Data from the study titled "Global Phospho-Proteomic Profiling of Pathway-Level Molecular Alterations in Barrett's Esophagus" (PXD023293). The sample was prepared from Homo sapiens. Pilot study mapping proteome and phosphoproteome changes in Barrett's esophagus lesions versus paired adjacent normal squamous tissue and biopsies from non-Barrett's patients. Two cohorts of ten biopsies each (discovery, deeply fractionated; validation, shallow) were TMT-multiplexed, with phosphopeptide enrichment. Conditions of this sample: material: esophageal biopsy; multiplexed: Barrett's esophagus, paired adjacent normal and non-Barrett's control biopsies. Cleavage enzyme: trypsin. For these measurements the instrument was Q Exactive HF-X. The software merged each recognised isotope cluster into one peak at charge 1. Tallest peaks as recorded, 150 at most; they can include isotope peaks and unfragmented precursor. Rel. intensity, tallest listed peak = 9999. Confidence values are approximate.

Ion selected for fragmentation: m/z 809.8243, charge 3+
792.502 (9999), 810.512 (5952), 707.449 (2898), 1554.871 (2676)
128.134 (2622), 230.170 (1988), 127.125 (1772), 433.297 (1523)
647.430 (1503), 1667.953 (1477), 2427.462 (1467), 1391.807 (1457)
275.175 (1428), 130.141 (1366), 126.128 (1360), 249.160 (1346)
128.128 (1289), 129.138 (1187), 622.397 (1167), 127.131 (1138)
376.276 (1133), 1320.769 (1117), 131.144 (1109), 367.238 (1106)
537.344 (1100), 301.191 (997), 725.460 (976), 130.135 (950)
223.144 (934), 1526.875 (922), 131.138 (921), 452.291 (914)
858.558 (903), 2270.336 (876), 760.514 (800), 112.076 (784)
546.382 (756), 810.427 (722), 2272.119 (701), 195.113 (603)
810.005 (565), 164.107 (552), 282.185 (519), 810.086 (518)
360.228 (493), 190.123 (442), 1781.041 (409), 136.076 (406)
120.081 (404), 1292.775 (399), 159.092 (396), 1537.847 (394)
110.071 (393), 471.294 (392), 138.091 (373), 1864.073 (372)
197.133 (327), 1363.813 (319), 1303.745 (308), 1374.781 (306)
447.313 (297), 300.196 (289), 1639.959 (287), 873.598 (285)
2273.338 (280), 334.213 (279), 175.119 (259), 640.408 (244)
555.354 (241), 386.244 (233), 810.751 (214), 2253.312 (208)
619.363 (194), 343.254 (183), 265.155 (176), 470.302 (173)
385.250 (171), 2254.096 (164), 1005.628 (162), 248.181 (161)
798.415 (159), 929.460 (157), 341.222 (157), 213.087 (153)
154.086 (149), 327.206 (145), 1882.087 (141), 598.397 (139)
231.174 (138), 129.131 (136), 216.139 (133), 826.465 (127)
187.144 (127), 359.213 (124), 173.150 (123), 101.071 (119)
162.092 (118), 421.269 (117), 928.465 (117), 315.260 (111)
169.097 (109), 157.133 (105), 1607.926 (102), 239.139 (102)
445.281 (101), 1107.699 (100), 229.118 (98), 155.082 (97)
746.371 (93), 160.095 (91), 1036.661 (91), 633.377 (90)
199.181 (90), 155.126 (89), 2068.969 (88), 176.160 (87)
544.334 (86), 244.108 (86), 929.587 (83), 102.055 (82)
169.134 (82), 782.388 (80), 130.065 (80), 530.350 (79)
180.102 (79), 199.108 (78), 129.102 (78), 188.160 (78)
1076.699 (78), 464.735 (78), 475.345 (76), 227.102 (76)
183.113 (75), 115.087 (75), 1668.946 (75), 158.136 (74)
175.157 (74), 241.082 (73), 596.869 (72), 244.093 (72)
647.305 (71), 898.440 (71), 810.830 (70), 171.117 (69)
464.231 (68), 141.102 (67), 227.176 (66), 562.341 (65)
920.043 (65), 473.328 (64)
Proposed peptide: (tmt)-RK(tmt)DFVSEAYLITLGK(tmt)
Posterior probability: 0.90
Alternatives: (tmt)-RK(tmt)DFVSEAYLLTLGK(tmt) [0.10]
Molecular formula: C104[13C]12H190N23[15N]3O29
Precursor error: +0.2 ppm
Observed mass: 2426.451 Da
Order taken from the database: R1-D3, V5-E7
Assignments for the leading candidate:
mz,ion
102.055,immonium E
120.081,immonium F
126.128,reporter
127.125,reporter
127.131,reporter
128.128,reporter
128.134,reporter
129.131,reporter
129.138,reporter
130.135,reporter
130.141,reporter
131.138,reporter
131.144,reporter
136.076,immonium Y
230.170,cleaved tag
231.174,cleaved tag iso1
376.276,y1
421.269,b3-NH3^2
433.297,y2
544.334,b5-NH3^2
546.382,y3
647.430,y4
760.514,y5
858.558,b3
873.598,y6
1005.628,b4
1036.661,y7
1107.699,y8
1292.775,a7
1303.745,b7-NH3
1320.769,b7
1363.813,a8
1374.781,b8-NH3
1391.807,b8
1526.875,a9
1537.847,b9-NH3
1554.871,b9
1639.959,a10
1667.953,b10
1668.946,b10 iso1
1781.041,b11
1864.073,b12-H2O
1882.087,b12
2427.462,precursor